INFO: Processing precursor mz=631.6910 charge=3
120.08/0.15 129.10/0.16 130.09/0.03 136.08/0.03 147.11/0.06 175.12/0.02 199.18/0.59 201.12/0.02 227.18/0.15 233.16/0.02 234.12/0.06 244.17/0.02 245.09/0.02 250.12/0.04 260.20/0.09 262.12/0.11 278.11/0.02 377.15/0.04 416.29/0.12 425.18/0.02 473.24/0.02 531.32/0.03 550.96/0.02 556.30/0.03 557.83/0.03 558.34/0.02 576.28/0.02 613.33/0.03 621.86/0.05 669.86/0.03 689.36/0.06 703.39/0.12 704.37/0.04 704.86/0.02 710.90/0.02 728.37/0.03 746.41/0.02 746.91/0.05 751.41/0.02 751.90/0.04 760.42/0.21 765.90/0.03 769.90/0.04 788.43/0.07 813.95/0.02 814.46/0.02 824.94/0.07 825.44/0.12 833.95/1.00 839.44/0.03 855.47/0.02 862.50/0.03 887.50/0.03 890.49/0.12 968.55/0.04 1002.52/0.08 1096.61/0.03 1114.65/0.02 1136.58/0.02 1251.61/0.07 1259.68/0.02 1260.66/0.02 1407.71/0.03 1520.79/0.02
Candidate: LIFNYQGERLKDGVLK, 99%
Mods: none | Chemical formula: C87H141N23O24 | Precursor error: -0.4 ppm | Share of listed intensity explained: 75% | Protein: Enoyl-[acyl-carrier-protein] reductase [NADH] (Amuc_1642, B2UM18)
Peak labels:
m/z 147.11: y1
m/z 260.20: y2
m/z 416.29: y4
m/z 531.32: y5
m/z 1114.65: y10
m/z 557.83: y10(2+)
m/z 621.86: y11(2+)
m/z 703.39: y12(2+)
m/z 760.42: y13(2+)
m/z 833.95: y14(2+)
m/z 556.30: y14(3+)
m/z 890.49: y15(2+)
m/z 227.18: b2
m/z 129.10: y1-18
m/z 130.09: y1-17
m/z 751.41: y13-18(2+)
m/z 751.90: y13-17(2+)
m/z 824.94: y14-18(2+)
m/z 825.44: y14-17(2+)
m/z 199.18: a2
m/z 234.12: int(FN-28)
m/z 250.12: int(NY-28)
m/z 262.12: int(FN)
m/z 278.11: int(NY)
m/z 120.08: F immonium
m/z 136.08: Y immonium

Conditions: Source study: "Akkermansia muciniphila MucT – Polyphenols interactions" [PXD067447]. This sample is of Akkermansia muciniphila ATCC BAA-835 origin. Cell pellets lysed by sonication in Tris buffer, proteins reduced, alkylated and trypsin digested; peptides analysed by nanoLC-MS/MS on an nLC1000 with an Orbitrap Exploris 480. Sample conditions: strain: MucT (ATCC BAA-835); material: cells; medium: basal medium; treatment: vehicle control; time: 12 h. For digestion, trypsin was used. Spectra were recorded on Orbitrap Exploris 480 using HCD fragmentation.